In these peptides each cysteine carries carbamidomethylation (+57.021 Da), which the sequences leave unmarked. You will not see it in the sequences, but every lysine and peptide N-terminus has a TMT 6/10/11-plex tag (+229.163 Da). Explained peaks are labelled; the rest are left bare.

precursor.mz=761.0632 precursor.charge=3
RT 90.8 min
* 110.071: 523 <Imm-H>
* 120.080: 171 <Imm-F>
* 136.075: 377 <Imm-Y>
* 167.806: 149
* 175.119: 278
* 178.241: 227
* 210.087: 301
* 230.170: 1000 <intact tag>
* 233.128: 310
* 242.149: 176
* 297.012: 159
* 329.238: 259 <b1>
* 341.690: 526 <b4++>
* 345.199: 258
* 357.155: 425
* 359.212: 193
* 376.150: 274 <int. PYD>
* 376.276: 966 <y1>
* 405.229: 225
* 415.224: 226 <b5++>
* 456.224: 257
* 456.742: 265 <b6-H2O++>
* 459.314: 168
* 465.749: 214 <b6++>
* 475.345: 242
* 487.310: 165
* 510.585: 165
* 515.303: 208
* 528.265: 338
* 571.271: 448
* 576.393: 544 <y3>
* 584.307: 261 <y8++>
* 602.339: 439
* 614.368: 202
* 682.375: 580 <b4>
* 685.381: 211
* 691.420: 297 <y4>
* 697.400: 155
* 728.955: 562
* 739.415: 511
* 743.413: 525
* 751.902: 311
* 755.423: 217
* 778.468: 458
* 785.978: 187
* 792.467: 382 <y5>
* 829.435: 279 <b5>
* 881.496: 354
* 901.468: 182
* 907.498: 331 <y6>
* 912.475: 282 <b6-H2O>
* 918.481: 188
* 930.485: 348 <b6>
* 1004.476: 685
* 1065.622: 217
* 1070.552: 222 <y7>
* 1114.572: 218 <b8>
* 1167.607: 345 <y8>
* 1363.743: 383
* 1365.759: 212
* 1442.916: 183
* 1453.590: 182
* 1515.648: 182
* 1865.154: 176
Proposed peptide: VHTDFTPSPYDTDSLK
Certainty: confident, 99%
Modifications: only the fixed ones
Theoretical neutral mass: 2280.1680 Da
Explained intensity: 44%
Precursor neutral mass: 2280.168 Da

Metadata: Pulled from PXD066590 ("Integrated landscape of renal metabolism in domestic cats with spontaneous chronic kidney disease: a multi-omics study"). Organism of origin: Felis catus. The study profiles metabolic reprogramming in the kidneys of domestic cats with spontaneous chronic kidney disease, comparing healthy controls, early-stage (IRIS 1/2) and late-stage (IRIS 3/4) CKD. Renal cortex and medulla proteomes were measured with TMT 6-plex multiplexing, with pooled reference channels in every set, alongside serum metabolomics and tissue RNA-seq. Recorded for this sample: material: kidney cortex. Proteolysis was carried out with trypsin. The mass spectrometer used for acquisition was Orbitrap Fusion Lumos.